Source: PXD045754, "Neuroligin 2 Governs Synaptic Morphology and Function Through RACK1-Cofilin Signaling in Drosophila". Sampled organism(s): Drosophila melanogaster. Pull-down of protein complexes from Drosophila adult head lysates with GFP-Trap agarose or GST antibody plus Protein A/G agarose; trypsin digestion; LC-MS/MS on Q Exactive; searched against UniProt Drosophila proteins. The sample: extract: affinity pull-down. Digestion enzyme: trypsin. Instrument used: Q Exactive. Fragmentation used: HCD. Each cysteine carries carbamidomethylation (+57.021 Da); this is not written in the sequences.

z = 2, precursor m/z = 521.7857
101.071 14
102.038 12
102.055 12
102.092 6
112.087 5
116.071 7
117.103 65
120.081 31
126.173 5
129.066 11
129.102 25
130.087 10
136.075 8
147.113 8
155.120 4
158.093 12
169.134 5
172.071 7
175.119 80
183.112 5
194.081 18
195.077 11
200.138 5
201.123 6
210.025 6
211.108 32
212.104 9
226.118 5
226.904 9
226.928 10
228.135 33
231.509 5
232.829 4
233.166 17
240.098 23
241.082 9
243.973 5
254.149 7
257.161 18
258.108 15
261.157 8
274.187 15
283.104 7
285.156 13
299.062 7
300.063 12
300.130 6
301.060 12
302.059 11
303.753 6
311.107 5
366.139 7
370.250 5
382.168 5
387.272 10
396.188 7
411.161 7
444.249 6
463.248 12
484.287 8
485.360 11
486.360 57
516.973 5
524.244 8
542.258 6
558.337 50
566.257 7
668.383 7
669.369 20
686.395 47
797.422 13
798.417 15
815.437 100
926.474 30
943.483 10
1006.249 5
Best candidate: VQEQGNLVR
ID confidence: 0.99
Modified residues: none
Formula: C43H75N15O15
Monoisotopic mass: 1041.5567 Da
Matched intensity: 54%
Cleavages seen: 7 of 8
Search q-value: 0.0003
Protein: Glycine--tRNA ligase (GlyRS, Q9VUK8)
Residues: 103-111
Neutral mass: 1041.557 Da
Residues the ladder does not order: V1-Q2
Fragment matches: 175.12 is y1, 274.19 is y2, 387.27 is y3, 558.34 is y5, 686.40 is y6, 815.44 is y7, 228.14 is b2, 542.26 is b5, 158.09 is y1-NH3, 257.16 is y2-NH3, 484.29 is y4-NH3, 669.37 is y6-NH3, 797.42 is y7-H2O, 798.42 is y7-NH3, 926.47 is y8-NH3, 463.25 is y8-H2O++, 211.11 is b2-NH3, 524.24 is b5-H2O, 200.14 is a2, 172.07 is int(GN), 240.10 is int(QE-H2O), 258.11 is int(QE), 285.16 is int(GNL), 300.13 is int(QGN), 101.07 is immonium Q, 102.06 is immonium E, 112.09 is immonium R-NH3